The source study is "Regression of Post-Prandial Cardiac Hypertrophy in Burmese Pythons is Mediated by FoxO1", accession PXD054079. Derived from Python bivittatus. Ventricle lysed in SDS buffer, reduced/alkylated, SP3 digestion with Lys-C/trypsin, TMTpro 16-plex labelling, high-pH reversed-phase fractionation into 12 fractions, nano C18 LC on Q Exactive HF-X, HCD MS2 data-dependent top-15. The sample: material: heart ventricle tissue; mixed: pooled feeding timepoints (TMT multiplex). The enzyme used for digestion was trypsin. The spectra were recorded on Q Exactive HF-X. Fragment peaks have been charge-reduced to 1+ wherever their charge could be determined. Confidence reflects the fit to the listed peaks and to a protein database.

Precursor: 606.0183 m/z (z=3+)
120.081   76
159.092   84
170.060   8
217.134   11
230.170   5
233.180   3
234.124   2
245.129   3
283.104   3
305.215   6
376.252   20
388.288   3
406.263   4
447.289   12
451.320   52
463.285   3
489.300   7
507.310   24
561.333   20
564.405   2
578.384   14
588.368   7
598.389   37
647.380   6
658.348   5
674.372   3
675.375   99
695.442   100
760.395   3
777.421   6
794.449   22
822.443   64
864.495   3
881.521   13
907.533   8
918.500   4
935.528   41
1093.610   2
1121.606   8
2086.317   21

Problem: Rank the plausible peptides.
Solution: (+304.21)-AANNFLWPFK(+304.21) (confidence 99%)

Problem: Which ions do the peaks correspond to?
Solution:
| m/z | ion |
|---|---|
| 120.081 | immonium F |
| 159.092 | immonium W |
| 217.134 | internal PF-CO |
| 245.129 | internal PF |
| 305.215 | whole tag |
| 376.252 | b1 |
| 447.289 | b2 |
| 451.320 | y1 |
| 561.333 | b3 |
| 598.389 | y2 |
| 647.380 | a4 |
| 658.348 | b4-NH3 |
| 675.375 | b4 |
| 695.442 | y3 |
| 794.449 | a5 |
| 822.443 | b5 |
| 864.495 | y4-NH3 |
| 881.521 | y4 |
| 907.533 | a6 |
| 918.500 | b6-NH3 |
| 935.528 | b6 |
| 1093.610 | a7 |
| 1121.606 | b7 |

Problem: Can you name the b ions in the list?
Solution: b1, b2, b3, b4, b5, b6 and b7.

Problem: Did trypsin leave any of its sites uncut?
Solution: None were missed.